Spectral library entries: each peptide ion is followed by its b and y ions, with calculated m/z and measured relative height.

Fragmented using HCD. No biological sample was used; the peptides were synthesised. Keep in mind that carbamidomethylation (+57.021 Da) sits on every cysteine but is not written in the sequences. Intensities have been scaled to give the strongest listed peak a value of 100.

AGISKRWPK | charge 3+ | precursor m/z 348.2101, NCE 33
[
129.07 : 10 (b2);
147.11 : 11 (y1);
244.17 : 22 (y2);
357.72 : 4 (y5(2+));
401.24 : 44 (y6(2+));
430.24 : 6 (y3);
457.78 : 10 (y7(2+));
486.29 : 27 (y8(2+));
586.35 : 22 (y4);
714.44 : 18 (y5);
801.47 : 100 (y6)
]

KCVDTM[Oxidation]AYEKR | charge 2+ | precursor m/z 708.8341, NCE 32
[
175.12 : 74 (y1);
289.13 : 66 (b2);
303.21 : 100 (y2);
388.20 : 29 (b3);
432.26 : 13 (y3);
503.23 : 57 (b4);
595.32 : 22 (y4);
604.28 : 25 (b5);
644.79 : 71 (y10(2+));
666.36 : 43 (y5);
822.35 : 16 (b7);
914.44 : 72 (y7);
1029.47 : 54 (y8);
1114.45 : 18 (b9);
1128.54 : 96 (y9);
1288.57 : 82 (y10)
]

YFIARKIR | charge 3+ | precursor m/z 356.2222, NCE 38
[
175.12 : 100 (y1);
286.70 : 7 (y4(2+));
288.20 : 18 (y2);
322.22 : 38 (y5(2+));
378.76 : 98 (y6(2+));
390.23 : 3 (b6(2+));
416.30 : 50 (y3);
452.30 : 95 (y7(2+));
643.44 : 8 (y5)
]

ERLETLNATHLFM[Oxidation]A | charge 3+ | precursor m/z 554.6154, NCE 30
[
237.09 : 27 (y2);
315.17 : 7 (b5(2+));
368.18 : 12 (y6(2+));
371.71 : 5 (b6(2+));
428.73 : 13 (b7(2+));
528.28 : 35 (b4);
583.30 : 68 (b10(2+));
629.33 : 99 (b5);
639.84 : 100 (b11(2+));
713.38 : 83 (b12(2+));
735.35 : 14 (y6);
742.41 : 44 (b6);
786.90 : 23 (b13(2+));
806.39 : 13 (y7);
856.45 : 33 (b7);
920.43 : 15 (y8);
927.49 : 7 (b8);
1028.54 : 12 (b9)
]

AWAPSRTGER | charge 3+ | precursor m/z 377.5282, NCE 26
[
175.12 : 4 (y1);
258.12 : 12 (b2);
353.19 : 1 (y6(2+));
401.71 : 38 (y7(2+));
437.23 : 100 (y8(2+));
462.23 : 1 (y4);
530.27 : 16 (y9(2+))
]

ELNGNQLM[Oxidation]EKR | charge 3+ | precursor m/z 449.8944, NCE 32
[
152.11 : 6 (y2(2+));
175.12 : 75 (y1);
216.63 : 4 (y3(2+));
243.13 : 14 (b2);
290.15 : 34 (y4(2+));
303.21 : 76 (y2);
346.69 : 31 (y5(2+));
357.18 : 1 (b3);
410.72 : 26 (y6(2+));
432.26 : 38 (y3);
467.74 : 27 (y7(2+));
496.25 : 100 (y8(2+));
528.24 : 10 (b5);
553.27 : 68 (y9(2+));
579.29 : 62 (y4);
609.82 : 4 (y10(2+));
692.38 : 56 (y5);
820.43 : 22 (y6);
934.48 : 6 (y7);
991.50 : 3 (y8)
]

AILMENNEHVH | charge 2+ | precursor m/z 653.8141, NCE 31
[
156.08 : 100 (y1);
185.13 : 88 (b2);
255.15 : 11 (y2);
298.21 : 57 (b3);
392.20 : 16 (y3);
439.69 : 8 (y7(2+));
505.21 : 25 (y8(2+));
521.25 : 9 (y4);
561.75 : 38 (y9(2+));
635.29 : 16 (y5);
749.33 : 37 (y6);
878.38 : 60 (y7);
1009.42 : 68 (y8);
1122.50 : 45 (y9)
]

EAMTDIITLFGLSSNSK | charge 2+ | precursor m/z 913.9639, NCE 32
[
147.11 : 21 (y1);
201.09 : 35 (b2);
234.14 : 8 (y2);
332.13 : 10 (b3);
348.19 : 6 (y3);
435.22 : 21 (y4);
522.25 : 50 (y5);
527.28 : 10 (y10(2+));
548.20 : 21 (b5);
635.34 : 8 (y6);
661.29 : 21 (b6);
692.36 : 71 (y7);
839.43 : 88 (y8);
952.51 : 48 (y9);
988.50 : 8 (b9);
1053.56 : 100 (y10);
1166.64 : 79 (y11);
1279.73 : 8 (y12);
1394.75 : 21 (y13);
1495.80 : 8 (y14)
]

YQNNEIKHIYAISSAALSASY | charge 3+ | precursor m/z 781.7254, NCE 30
[
182.08 : 74 (y1);
269.11 : 100 (y2);
292.13 : 5 (b2);
340.15 : 8 (y3);
406.17 : 3 (b3);
427.18 : 5 (y4);
514.25 : 4 (b8(2+));
540.27 : 3 (y5);
570.79 : 9 (b9(2+));
649.26 : 3 (b5);
652.33 : 9 (b10(2+));
687.84 : 28 (b11(2+));
744.39 : 26 (b12(2+));
762.34 : 3 (b6);
787.90 : 19 (b13(2+));
831.42 : 17 (b14(2+));
866.94 : 41 (b15(2+));
902.45 : 75 (b16(2+));
959.00 : 9 (b17(2+));
1140.58 : 4 (b9);
1374.68 : 3 (b11);
1487.76 : 5 (b12)
]

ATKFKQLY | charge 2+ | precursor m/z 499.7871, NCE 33
[
173.09 : 38 (b2);
182.08 : 100 (y1);
295.17 : 38 (y2);
301.19 : 14 (b3);
352.71 : 13 (b6(2+));
409.25 : 21 (b7(2+));
413.74 : 39 (y6(2+));
423.22 : 12 (y3);
448.26 : 28 (b4);
464.27 : 28 (y7(2+));
551.32 : 29 (y4);
576.35 : 20 (b5);
698.39 : 60 (y5);
704.41 : 35 (b6);
817.49 : 15 (b7);
826.48 : 51 (y6);
927.53 : 7 (y7)
]

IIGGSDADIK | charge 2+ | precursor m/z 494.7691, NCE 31
[
147.11 : 3 (y1);
227.18 : 15 (b2);
260.20 : 14 (y2);
284.20 : 1 (b3);
375.22 : 4 (y3);
438.23 : 2 (y9(2+));
446.26 : 7 (y4);
561.29 : 2 (y5);
648.32 : 2 (y6);
705.34 : 5 (y7);
762.36 : 100 (y8);
875.45 : 13 (y9)
]

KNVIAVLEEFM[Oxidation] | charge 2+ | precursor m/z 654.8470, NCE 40
[
166.05 : 100 (y1);
313.12 : 48 (y2);
342.21 : 12 (b3);
455.30 : 8 (b4);
526.33 : 11 (b5);
625.40 : 15 (b6);
684.29 : 1 (y5);
738.49 : 6 (b7);
867.53 : 5 (b8);
996.57 : 3 (b9)
]

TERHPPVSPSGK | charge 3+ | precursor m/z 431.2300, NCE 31
[
147.11 : 10 (y1);
204.13 : 13 (y2);
231.10 : 2 (b2);
262.63 : 10 (b4(2+));
291.17 : 6 (y3);
311.16 : 14 (b5(2+));
336.19 : 28 (y7(2+));
359.69 : 12 (b6(2+));
384.72 : 71 (y8(2+));
387.20 : 54 (b3);
388.22 : 30 (y4);
409.22 : 10 (b7(2+));
452.74 : 17 (b8(2+));
453.25 : 8 (y9(2+));
475.25 : 30 (y5);
501.26 : 2 (b9(2+));
524.26 : 100 (b4);
531.30 : 3 (y10(2+));
544.78 : 3 (b10(2+));
573.29 : 3 (b11(2+));
574.32 : 13 (y6);
621.31 : 4 (b5);
671.37 : 52 (y7);
768.43 : 11 (y8);
817.43 : 5 (b7);
904.46 : 6 (b8);
905.48 : 2 (y9)
]

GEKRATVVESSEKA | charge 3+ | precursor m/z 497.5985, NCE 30
[
187.07 : 15 (b2);
218.15 : 35 (y2);
371.71 : 55 (b7(2+));
421.25 : 45 (b8(2+));
434.22 : 20 (y4);
485.77 : 45 (b9(2+));
521.26 : 88 (y5);
529.29 : 30 (b10(2+));
572.80 : 12 (b11(2+));
637.32 : 35 (b12(2+));
643.35 : 29 (b6);
650.30 : 100 (y6);
652.86 : 24 (y12(2+));
742.42 : 51 (b7);
749.37 : 57 (y7);
841.49 : 23 (b8);
848.44 : 19 (y8)
]